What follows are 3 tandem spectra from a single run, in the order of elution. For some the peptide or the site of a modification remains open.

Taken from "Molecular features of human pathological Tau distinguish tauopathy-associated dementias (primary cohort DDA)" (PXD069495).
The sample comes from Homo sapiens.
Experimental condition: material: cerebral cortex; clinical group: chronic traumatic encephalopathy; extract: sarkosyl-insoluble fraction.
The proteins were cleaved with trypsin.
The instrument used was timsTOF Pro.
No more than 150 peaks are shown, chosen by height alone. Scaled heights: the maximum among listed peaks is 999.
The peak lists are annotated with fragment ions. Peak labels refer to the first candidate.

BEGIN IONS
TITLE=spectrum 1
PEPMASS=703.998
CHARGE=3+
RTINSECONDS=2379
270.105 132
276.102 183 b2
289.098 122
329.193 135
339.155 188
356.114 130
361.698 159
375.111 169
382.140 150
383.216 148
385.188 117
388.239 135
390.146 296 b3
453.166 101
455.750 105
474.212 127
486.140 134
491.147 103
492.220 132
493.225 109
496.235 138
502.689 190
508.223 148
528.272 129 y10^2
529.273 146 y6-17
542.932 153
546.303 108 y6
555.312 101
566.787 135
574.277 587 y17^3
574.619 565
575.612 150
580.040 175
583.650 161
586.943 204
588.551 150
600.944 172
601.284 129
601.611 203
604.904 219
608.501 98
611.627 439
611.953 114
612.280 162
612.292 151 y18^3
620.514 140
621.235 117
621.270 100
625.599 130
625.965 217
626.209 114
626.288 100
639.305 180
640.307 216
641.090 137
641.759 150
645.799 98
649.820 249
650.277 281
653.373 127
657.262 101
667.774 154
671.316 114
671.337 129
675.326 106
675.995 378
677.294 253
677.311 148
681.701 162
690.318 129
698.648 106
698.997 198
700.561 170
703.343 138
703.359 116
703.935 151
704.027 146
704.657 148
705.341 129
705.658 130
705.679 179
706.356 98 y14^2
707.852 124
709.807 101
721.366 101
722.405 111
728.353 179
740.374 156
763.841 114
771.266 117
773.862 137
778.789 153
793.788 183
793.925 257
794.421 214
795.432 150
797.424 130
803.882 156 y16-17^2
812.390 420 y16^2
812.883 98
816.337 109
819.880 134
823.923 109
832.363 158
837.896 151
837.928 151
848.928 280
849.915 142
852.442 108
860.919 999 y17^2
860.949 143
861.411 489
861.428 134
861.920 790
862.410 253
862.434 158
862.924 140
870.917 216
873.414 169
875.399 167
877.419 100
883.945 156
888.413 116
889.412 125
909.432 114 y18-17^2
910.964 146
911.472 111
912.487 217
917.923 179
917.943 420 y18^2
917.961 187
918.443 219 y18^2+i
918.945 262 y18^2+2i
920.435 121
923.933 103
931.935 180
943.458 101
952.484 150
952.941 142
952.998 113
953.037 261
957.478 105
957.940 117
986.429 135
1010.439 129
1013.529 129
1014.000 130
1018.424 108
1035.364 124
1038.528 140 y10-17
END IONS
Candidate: TC[+71.0371]NPPDAGPMVVHC[+71.0371]SAGVGR (60%); else other (40%)
Observed mass: 2108.972 Da

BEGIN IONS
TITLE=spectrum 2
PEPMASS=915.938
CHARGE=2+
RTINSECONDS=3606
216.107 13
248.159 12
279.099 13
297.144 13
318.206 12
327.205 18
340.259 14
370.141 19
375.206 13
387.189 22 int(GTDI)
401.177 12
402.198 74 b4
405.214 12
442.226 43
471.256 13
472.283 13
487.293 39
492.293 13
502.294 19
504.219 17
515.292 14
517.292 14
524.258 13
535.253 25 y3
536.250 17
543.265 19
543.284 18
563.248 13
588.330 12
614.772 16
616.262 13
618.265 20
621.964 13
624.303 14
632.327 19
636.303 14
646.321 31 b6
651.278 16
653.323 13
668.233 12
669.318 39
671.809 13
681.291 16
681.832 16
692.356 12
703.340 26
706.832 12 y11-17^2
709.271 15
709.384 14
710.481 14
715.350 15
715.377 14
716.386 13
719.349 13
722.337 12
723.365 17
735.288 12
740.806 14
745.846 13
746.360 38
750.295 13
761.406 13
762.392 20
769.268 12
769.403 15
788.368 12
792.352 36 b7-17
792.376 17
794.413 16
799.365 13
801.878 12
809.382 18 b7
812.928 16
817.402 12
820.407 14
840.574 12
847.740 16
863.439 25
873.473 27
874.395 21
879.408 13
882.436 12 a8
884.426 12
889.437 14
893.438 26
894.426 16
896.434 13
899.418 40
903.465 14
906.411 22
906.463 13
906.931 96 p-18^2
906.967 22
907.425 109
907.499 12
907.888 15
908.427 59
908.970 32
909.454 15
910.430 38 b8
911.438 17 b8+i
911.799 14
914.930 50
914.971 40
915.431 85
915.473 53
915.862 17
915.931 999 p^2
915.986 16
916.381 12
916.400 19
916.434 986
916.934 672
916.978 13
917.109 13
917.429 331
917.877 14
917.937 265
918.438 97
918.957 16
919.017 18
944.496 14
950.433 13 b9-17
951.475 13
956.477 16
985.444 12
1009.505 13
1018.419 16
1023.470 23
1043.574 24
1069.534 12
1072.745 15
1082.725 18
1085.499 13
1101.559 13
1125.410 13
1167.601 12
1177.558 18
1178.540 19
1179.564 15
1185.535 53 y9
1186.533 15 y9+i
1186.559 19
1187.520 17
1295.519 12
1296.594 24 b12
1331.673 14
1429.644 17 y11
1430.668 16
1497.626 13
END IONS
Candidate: KGTDIMYTGTLDC[+71.0371]WR (90%)
Mods: propionamide on C13 | Molecular formula: C79H123N21O25S2 | Intensity explained: 24% | Bonds covered: 5 of 14 | Protein match: ADP/ATP translocase 2 (SLC25A5, P05141) | Residues: 245-259 | Observed mass: 1829.861 Da

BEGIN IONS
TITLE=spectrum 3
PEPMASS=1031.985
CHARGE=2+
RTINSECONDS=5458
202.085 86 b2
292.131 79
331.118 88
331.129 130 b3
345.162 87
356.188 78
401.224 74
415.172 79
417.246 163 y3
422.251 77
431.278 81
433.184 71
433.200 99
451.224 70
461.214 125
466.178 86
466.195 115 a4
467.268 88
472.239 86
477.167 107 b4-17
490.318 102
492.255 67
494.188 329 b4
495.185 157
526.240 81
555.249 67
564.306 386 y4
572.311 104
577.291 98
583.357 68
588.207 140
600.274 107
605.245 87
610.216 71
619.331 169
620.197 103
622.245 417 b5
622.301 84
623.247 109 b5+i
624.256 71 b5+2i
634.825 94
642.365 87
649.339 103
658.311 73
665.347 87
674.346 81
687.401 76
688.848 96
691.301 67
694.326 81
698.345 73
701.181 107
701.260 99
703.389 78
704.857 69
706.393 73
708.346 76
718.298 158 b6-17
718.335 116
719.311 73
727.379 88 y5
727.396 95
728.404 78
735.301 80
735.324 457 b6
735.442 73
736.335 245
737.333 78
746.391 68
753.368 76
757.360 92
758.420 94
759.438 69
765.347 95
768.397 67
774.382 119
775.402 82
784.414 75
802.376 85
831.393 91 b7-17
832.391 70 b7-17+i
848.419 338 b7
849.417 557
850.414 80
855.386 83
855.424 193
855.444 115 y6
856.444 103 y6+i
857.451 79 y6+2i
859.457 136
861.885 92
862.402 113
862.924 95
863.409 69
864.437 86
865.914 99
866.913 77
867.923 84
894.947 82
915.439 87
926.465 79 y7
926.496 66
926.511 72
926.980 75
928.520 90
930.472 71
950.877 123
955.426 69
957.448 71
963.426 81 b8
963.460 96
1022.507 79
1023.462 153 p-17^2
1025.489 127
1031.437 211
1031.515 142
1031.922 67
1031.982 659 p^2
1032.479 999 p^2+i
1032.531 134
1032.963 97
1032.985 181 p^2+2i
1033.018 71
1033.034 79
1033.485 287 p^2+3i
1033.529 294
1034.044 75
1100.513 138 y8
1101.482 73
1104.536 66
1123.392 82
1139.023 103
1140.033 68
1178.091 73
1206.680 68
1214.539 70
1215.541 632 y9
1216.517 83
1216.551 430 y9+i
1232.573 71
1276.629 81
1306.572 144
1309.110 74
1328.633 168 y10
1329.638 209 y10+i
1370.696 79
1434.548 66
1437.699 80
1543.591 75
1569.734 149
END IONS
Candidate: SNEYQLIDC[+71.0371]AQYFLER (99%)
Mods: propionamide on C9 | Molecular formula: C91H135N23O30S | Intensity explained: 39% | Bonds covered: 12 of 15 | Protein match: Guanine nucleotide-binding protein G(olf) subunit alpha (GNAL, P38405) | Residues: 153-168 | Observed mass: 2061.955 Da